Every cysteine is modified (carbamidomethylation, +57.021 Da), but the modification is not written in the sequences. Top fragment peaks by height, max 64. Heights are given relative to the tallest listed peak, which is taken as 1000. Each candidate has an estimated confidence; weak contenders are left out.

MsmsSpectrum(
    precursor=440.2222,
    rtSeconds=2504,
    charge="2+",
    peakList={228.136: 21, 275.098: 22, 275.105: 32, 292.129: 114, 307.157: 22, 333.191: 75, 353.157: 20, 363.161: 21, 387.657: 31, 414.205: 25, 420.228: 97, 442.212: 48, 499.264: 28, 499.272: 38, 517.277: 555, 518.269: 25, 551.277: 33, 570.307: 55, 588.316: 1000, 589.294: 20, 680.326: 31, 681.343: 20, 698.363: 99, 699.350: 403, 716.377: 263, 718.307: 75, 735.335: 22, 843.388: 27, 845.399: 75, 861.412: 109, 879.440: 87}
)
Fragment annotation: b2-NH3 (275.105) | b2 (292.129) | y2 (333.191) | b3 (363.161) | y3 (420.228) | b4-H2O (442.212) | y4-H2O (499.264) | y4 (517.277) | y5-H2O (570.307) | y5 (588.316) | y6-H2O (698.363) | y6-NH3 (699.350) | y6 (716.377) | parent (879.440)
Possible identities:
- YQAPSWK (confidence 99%)
Theoretical neutral mass: 878.4287 Da
Mass error: +1.4 ppm
Cleavages seen: 5 of 6
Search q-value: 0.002
Neutral mass: 878.430 Da
Order not shown by the fragments: W6-K7

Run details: Digestion was done with trypsin. Instrument | timsTOF HT.